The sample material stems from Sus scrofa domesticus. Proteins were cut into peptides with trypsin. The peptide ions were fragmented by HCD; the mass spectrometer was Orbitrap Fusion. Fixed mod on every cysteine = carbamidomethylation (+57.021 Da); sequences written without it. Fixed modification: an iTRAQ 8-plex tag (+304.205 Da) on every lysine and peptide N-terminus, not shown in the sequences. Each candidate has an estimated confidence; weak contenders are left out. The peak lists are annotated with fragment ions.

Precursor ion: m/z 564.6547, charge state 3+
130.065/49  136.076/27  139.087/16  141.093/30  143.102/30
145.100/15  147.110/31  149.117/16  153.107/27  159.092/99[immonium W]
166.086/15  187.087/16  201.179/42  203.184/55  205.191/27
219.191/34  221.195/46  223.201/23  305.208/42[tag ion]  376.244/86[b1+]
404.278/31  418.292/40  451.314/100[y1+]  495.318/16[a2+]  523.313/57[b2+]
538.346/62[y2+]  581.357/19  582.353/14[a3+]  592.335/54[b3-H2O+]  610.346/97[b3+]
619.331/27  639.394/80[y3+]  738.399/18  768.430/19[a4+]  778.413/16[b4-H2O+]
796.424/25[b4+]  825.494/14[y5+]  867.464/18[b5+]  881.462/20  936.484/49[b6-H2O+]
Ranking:
#1 AFSWASVTSK, 99%
Precursor mass error: -4.8 ppm; Explained intensity: 56%; Backbone bonds with an ion: 8 of 9; Source protein: Ras GTPase-activating protein-binding protein 2 (G3BP2, A0A4X1T382); Organism: Sus scrofa; Observed mass: 1690.942 Da; Order not shown by the fragments: S6-V7